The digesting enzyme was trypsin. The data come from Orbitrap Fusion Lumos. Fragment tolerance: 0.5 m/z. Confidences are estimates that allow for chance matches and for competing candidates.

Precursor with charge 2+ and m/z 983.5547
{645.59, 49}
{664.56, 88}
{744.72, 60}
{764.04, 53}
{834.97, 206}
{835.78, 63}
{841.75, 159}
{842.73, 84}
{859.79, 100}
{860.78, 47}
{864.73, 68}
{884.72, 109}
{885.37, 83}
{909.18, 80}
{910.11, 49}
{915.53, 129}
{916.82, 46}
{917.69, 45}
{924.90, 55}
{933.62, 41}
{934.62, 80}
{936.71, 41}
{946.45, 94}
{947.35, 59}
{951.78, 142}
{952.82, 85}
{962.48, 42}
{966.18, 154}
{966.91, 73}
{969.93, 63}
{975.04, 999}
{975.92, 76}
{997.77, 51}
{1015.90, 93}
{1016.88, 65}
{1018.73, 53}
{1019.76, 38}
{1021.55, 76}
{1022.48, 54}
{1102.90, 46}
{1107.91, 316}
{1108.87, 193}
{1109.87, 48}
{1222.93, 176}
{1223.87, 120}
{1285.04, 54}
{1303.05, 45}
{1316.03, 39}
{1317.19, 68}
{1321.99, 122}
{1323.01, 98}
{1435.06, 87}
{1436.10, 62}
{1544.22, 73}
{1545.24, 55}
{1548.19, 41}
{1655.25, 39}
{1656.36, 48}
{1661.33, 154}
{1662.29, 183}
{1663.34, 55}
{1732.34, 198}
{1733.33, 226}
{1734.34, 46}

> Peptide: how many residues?
The peptide is 19 residues long.

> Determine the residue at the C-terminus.
It is lysine (K).

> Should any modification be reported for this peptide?
No modifications to list.

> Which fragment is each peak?
b6 645.59, y6 664.56, b7 744.72, b8-H2O 841.75, b8-H2O isotope 842.73, b8 859.79, b8 isotope 860.78, y8 864.73, b9 916.82, y9 951.78, y9 isotope 952.82, prec-H2O^2 975.04, b10-H2O 997.77, b10 1015.90, b10 isotope 1016.88, b11 1102.90, y11 1107.91, y11 isotope 1108.87, y12 1222.93, y12 isotope 1223.87, b13-H2O 1285.04, b13 1303.05, y13 1321.99, y13 isotope 1323.01, y14 1435.06, y14 isotope 1436.10, b16 1544.22, b16 isotope 1545.24, y15 1548.19, b17-H2O 1655.25, b17-H2O isotope 1656.36, y16 1661.33, y16 isotope 1662.29, y17 1732.34, y17 isotope 1733.33

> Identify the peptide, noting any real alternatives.
HPALLLVDGVSSIGAIEFK
Confidence: 99%

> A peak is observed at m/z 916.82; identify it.
m/z 916.82, ion b9, the first 9 residues (HPALLLVDG), charge 1+.

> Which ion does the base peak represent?
The identity of the m/z 975.04 peak is prec-H2O^2: the whole peptide after loss of water.